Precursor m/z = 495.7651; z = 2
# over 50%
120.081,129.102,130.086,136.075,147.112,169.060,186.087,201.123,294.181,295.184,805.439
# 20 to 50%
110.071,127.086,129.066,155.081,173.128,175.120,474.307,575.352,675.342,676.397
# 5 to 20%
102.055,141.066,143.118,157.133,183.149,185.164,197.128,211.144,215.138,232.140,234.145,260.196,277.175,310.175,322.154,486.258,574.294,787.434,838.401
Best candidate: GQETTSLVR
Match confidence: 0.99
Modified residues: none; Formula: C40H71N13O16; Precursor mass error: +1.5 ppm; Explained intensity: 26%; Bonds covered: 5 of 8
Peak annotations:
y1: 175.120
y4: 474.307
y5: 575.352
y6: 676.397
y7: 805.439
b2: 186.087
y7-H2O: 787.434
b2-NH3: 169.060
imm. E: 102.055

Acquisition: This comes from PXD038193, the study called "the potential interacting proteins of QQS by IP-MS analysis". The sample analysed here came from Arabidopsis thaliana. Sample conditions: material: anthers; time: flower stage 12-15; genotype: QQS overexpression (35S:QQS-GFP); extract: anti-GFP immunoprecipitation. Proteins were cut into peptides with trypsin. Which instrument and fragmentation? LTQ and HCD.